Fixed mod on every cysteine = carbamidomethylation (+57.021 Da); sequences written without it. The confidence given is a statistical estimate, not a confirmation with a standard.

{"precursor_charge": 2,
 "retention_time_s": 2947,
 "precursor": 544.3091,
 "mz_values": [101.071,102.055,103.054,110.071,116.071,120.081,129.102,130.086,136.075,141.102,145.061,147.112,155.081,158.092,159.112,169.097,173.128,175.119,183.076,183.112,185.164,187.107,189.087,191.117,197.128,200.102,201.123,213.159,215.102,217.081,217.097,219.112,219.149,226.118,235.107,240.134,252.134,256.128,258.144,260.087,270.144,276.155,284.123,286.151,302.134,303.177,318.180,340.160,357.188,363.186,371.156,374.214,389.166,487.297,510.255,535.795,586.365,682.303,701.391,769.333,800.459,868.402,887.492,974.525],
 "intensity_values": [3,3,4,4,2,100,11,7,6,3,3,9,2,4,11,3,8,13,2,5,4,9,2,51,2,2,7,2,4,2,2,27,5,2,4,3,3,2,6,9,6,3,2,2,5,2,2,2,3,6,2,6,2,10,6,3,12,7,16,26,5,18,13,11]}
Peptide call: ISSVDVIAQR
How sure: 0.99
Alternative assignments: none close
Precursor mass error: +0.3 ppm; Share of listed intensity explained: 26%; Cleavages seen: 9 of 9; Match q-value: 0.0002; Order not fixed by the main ion series: none
Marked peaks: 101.071 [imm Q]; 158.092 [y1-NH3]; 173.128 [a2]; 175.119 [y1]; 183.112 [b2-H2O]; 201.123 [b2]; 270.144 [b3-H2O]; 284.123 [internal-SVD-H2O]; 286.151 [y2-NH3]; 302.134 [internal-SVD]; 303.177 [y2]; 357.188 [y3-NH3]; 374.214 [y3]; 389.166 [internal-SSVD]; 487.297 [y4]; 535.795 [precursor-NH3²⁺]; 586.365 [y5]; 701.391 [y6]; 800.459 [y7]; 887.492 [y8]; 974.525 [y9]
Probable co-eluting peptide: AFVSGDFSEK, charge 2, m/z 543.76; its peaks: 147.112 [y1]; 219.112 [b2]; 276.155 [y2]; 318.180 [b3]; 363.186 [y3]; 510.255 [y4]; 682.303 [y6]; 769.333 [y7]; 868.402 [y8]

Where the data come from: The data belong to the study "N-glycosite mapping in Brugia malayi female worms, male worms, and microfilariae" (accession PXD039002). Origin (species): Brugia malayi. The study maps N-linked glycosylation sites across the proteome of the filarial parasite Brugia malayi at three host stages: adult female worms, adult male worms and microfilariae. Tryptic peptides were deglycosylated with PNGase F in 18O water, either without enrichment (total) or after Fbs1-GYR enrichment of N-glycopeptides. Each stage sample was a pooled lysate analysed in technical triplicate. Recorded for this sample: material: microfilariae; time: microfilariae; treatment: PNGase F deglycosylation in 18O water; extract: total tryptic peptides (no enrichment). Digest: trypsin. Instrument: Q Exactive; fragmentation: HCD.